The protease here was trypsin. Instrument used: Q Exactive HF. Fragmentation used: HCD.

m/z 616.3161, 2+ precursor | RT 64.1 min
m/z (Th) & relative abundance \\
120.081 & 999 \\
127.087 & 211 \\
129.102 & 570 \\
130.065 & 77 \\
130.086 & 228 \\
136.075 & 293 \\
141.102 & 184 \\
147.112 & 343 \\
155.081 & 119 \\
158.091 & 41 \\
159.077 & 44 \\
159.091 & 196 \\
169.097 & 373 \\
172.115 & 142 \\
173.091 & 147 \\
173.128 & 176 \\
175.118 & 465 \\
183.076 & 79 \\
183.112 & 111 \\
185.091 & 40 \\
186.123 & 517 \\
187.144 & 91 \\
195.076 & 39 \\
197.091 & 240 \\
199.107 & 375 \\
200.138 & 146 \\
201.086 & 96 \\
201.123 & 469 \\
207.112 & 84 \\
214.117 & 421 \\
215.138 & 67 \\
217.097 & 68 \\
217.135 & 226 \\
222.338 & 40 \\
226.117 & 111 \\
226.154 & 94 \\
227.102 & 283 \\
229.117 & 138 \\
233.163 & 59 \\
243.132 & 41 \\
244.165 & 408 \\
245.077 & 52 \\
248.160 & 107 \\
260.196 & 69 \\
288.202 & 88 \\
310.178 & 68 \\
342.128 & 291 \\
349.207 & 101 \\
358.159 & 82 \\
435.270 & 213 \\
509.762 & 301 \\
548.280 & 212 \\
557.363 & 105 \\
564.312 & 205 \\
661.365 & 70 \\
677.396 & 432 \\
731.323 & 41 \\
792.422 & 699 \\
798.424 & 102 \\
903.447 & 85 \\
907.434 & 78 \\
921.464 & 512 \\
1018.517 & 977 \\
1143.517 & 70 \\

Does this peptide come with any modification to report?
No, none to report.

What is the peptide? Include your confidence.
VNPEDLEFIR
Assignment confidence: 99%

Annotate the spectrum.
  175.118 y1
  288.202 y2
  435.270 y3
  564.312 y4
  677.396 y5
  792.422 y6
  921.464 y7
  1018.517 y8
  509.762 y8^2
  214.117 b2
  158.091 y1-NH3
  903.447 y7-H2O
  197.091 b2-NH3
  186.123 a2
  199.107 internal PE-CO
  201.123 internal DL-CO
  215.138 internal LE-CO
  227.102 internal PE
  229.117 internal DL
  243.132 internal LE
  245.077 internal ED
  342.128 internal PED
  358.159 internal EDL
  731.323 internal PEDLEF
  120.081 immonium F

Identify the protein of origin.
TBC1 domain family member 25 (Tbc1d25, A1A5B6), residues 330 to 339.

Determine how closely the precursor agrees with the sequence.
By calculation the m/z is 616.3195, which means an error of -5.5 ppm.